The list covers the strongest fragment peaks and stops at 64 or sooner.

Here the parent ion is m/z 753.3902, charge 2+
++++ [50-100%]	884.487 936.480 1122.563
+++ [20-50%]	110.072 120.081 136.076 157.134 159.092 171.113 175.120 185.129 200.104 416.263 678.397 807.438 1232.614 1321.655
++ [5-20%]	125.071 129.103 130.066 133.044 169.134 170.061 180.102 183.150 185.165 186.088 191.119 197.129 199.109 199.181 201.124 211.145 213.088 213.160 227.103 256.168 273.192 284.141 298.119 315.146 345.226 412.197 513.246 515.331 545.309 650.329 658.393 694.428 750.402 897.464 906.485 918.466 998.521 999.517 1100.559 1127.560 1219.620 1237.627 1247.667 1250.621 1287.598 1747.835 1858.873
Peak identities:
  136.076 immonium Y
  157.134 a2
  159.092 immonium W
  175.120 y1
  185.129 b2
  200.104 int AQ
  256.168 b3
  315.146 int QW
  416.263 y4
  515.331 y5
  678.397 y6
  807.438 y7
  918.466 y8-18
  936.480 y8
  1122.563 y9
  1232.614 y10-18
  1250.621 y10
  1321.655 y11
Peptide call: ALAQWEEYVGALR (99%)
Modified residues: none; Chemical formula: C69H104N18O20; Calculated mass: 1504.7674 Da; Precursor mass error: -1.0 ppm; Source protein: N(G),N(G)-dimethylarginine dimethylaminohydrolase (SRIMR7_32700, A0ABY3ZEQ8); Taxon: Streptomyces rimosus; Observed mass: 1504.766 Da; Order not fixed by the main ion series: A1-L2, G10-L12

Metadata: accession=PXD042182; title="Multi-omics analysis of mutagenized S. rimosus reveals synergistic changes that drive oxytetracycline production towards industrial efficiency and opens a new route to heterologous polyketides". Sampled organism(s): Streptomyces rimosus subsp. rimosus. Conditions of this sample: material: cells. Proteins were cut into peptides with trypsin. Instrument of acquisition: Q Exactive HF. Fragment peaks have been charge-reduced to 1+ wherever their charge could be determined.